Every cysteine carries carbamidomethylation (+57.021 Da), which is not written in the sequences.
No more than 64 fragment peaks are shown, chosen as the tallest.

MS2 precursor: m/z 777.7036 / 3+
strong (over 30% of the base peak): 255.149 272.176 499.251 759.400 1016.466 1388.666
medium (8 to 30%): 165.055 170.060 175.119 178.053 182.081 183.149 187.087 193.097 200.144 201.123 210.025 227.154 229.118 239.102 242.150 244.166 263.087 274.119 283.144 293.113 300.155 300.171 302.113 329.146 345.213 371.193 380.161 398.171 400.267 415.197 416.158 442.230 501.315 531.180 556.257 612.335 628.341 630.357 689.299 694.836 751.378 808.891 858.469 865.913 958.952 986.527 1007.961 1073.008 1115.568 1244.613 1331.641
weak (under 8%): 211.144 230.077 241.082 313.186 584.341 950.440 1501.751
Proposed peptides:
  WLDWNDLGSEEQVEETRPK [0.99]
Chemical formula: C102H151N27O36
Share of listed intensity explained: 58%
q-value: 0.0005
Source protein: Failed axon connections protein (PLOB_00025530, A0ABN8NQE3)
Position in protein: 297-315
Taxon: Porites lobata
Neutral mass: 2330.089 Da
Termini: one end was not made by the enzyme
Order not shown by the fragments: P18-K19
Ions assigned: 244.166 = y2 | 400.267 = y3 | 501.315 = y4 | 630.357 = y5 | 759.400 = y6 | 858.469 = y7 | 986.527 = y8 | 1115.568 = y9 | 1244.613 = y10 | 1331.641 = y11 | 1388.666 = y12 | 694.836 = y12²⁺ | 1501.751 = y13 | 751.378 = y13²⁺ | 808.891 = y14²⁺ | 865.913 = y15²⁺ | 958.952 = y16²⁺ | 1016.466 = y17²⁺ | 1073.008 = y18²⁺ | 300.171 = b2 | 415.197 = b3 | 950.440 = y16-NH3²⁺ | 1007.961 = y17-NH3²⁺ | 272.176 = a2 | 201.123 = int LD-CO | 229.118 = int LD | 230.077 = int ND | 274.119 = int DW-CO | 302.113 = int DW | 416.158 = int DWN | 531.180 = int DWND

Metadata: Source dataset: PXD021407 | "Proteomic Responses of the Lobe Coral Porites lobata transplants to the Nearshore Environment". This sample is of Porites lobata origin. Digestion protease: trypsin. MS instrument: Q Exactive | fragmentation: HCD.